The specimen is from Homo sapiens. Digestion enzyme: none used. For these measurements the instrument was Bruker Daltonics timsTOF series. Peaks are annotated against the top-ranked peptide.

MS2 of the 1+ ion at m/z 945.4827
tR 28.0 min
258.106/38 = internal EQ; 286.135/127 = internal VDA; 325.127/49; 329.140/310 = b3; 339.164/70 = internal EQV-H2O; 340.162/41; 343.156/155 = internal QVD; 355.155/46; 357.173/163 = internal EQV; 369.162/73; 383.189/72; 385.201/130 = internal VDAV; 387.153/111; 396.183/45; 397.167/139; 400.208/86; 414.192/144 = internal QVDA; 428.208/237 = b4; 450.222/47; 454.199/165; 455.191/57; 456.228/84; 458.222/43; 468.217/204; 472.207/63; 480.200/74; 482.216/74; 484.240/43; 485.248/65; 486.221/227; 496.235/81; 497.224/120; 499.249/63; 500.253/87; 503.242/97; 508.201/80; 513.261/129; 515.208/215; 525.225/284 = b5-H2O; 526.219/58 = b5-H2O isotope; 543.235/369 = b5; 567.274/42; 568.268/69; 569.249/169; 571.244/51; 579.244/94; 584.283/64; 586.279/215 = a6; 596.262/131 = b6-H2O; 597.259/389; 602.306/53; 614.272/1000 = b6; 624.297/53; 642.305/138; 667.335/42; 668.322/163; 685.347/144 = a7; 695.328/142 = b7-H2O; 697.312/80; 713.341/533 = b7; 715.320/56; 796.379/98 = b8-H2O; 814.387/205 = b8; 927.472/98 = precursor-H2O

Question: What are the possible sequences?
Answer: AEQVDAVTL
Probability: 0.95
Other contenders: QDEVAAVTL (confidence 0.05)
The fragments do not clearly separate these candidates.